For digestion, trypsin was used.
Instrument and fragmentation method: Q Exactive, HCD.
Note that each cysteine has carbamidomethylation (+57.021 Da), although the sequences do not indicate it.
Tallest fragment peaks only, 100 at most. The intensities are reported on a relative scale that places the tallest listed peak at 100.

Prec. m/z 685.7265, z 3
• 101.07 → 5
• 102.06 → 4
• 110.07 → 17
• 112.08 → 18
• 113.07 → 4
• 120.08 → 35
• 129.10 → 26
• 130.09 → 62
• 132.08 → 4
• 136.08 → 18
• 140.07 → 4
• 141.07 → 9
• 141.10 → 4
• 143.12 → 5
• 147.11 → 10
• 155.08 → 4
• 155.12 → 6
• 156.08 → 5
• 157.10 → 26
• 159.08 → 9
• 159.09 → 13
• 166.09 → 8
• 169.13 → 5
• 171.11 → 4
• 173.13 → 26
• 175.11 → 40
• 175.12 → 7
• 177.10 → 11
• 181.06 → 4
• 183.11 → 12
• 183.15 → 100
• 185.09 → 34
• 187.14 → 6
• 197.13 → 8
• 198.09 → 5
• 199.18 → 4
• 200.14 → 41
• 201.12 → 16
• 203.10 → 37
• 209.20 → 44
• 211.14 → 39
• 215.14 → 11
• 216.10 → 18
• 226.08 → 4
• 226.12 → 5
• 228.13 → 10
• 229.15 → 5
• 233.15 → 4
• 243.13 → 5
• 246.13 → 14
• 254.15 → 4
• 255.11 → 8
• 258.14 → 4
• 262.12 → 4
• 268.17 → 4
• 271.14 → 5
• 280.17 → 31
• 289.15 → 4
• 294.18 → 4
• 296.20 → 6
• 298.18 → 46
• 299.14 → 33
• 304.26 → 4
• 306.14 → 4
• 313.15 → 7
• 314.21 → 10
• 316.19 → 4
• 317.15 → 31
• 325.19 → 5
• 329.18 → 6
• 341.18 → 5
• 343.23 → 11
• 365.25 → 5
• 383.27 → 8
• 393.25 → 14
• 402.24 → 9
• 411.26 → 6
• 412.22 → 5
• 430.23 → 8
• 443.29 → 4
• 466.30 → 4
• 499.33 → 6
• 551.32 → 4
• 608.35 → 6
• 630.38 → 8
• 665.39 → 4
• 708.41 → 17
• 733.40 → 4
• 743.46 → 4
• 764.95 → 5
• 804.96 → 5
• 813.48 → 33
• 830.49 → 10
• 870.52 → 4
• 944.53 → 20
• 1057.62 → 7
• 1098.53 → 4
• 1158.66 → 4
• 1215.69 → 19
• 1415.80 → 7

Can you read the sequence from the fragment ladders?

For precursor m/z 685.7265 and charge 3+: neutral mass 2054.158 Da.

y series read C-terminus first; origin at water plus a proton (19.018):
y1 147.11: +128.09 = K
y3 343.23: +196.12 = a gap (could be P + V, in either order)
y4 499.33: +156.10 = R
y5 630.38: +131.05 = M
y6 743.46: +113.08 = L/I
y7 830.49: +87.03 = S
y8 944.53: +114.04 = N
y9 1057.62: +113.09 = L/I
y10 1158.66: +101.04 = T
y11 1215.69: +57.03 = G
y13 1415.80: +200.11 = a gap (could be L/I + S, or T + V, in either order)
MH+ exceeds the last y ion by 639.36, corresponding to a gap, left open

b series read N-terminus first; origin at a proton (1.007):
b2 203.10: +202.09 = a gap (could be A + M, or T + T, in either order)
b3 317.15: +114.05 = N
b4 430.23: +113.08 = L/I

Between the cleavages of b 430.23 and y 1415.80, by the precursor mass: 210.14 = a gap (could be L/I + P, in either order)

Reading, N- to C-terminus: [gap 202.09]NL[gap 210.14][gap 200.11]GTLNSLMR[gap 196.12]K (unresolved stretches are given as masses). L stands for leucine or isoleucine, which have the same mass.

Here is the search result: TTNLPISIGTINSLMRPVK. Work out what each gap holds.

- TT: calculated 202.095, observed 202.09
- PI: calculated 210.137, observed 210.14
- SI: calculated 200.116, observed 200.11
- PV: calculated 196.121, observed 196.12
The whole peptide comes to 2054.156 Da, against 2054.158 measured.

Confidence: 99%
Interpreted peaks: 130.09 [y1-NH3]; 298.18 [internal-PIS]; 175.11 [a2]; 203.10 [b2]; 185.09 [b2-H2O]; 813.48 [y15++]; 299.14 [b3-H2O]; 317.15 [b3]; 280.17 [internal-PIS-H2O]; 129.10 [y1-H2O]; 944.53 [y8]; 1215.69 [y11]; 708.41 [y13++]; 343.23 [y3]; 147.11 [y1]; 830.49 [y7]; 314.21 [internal-ISI]; 402.24 [a4]; 630.38 [y5]; 430.23 [b4]; 1415.80 [y13]; 1057.62 [y9]; 499.33 [y4]; 608.35 [y11++]; 411.26 [internal-LPIS]; 296.20 [internal-ISI-H2O]; 329.18 [internal-TNL]; 325.19 [internal-NLP]; 764.95 [y14++]; 804.96 [y15-NH3++]; 229.15 [y2-NH3]; 412.22 [b4-H2O]; 1158.66 [y10]; 743.46 [y6]; 258.14 [internal-SIG]; 289.15 [a3]